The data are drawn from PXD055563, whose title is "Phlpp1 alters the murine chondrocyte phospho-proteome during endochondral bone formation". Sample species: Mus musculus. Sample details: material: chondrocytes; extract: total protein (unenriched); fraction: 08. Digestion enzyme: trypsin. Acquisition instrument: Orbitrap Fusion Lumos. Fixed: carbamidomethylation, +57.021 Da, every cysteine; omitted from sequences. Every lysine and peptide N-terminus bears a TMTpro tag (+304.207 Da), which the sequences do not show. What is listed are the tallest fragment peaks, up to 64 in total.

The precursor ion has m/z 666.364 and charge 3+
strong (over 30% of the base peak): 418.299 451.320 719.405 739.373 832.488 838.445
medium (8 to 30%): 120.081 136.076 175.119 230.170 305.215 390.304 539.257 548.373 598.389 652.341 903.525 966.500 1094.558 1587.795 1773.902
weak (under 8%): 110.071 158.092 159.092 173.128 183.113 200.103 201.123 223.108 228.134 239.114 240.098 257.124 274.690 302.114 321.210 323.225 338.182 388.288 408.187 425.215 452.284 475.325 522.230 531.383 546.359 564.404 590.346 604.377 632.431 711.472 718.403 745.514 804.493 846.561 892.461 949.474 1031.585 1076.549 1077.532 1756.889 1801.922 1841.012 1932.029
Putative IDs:
  IWDLAQQVSLNSYR (firm, 99%)
Elemental formula: C84[13C]7H142N22[15N]2O26
Monoisotopic mass: 1996.0703 Da
Share of listed intensity explained: 68%
Backbone bonds with an ion: 13 of 13
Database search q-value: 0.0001
From protein: Methylosome protein WDR77 (Wdr77, Q99J09)
Position in protein: 151-164
Peaks accounted for:
- 136.076: imm. Y
- 158.092: y1-NH3
- 159.092: imm. W
- 173.128: internal SL-CO
- 175.119: y1
- 183.113: internal SL-H2O
- 200.103: internal AQ
- 201.123: internal SL
- 228.134: internal QV
- 257.124: internal QQ
- 302.114: internal WD
- 305.215: cleaved tag
- 338.182: y2
- 390.304: a1
- 408.187: y3-NH3
- 418.299: b1
- 425.215: y3
- 522.230: y4-NH3
- 539.257: y4
- 604.377: b2
- 652.341: y5
- 719.405: b3
- 739.373: y6
- 804.493: a4
- 832.488: b4
- 838.445: y7
- 903.525: b5
- 949.474: y8-NH3
- 966.500: y8
- 1031.585: b6
- 1076.549: y9-H2O
- 1077.532: y9-NH3
- 1094.558: y9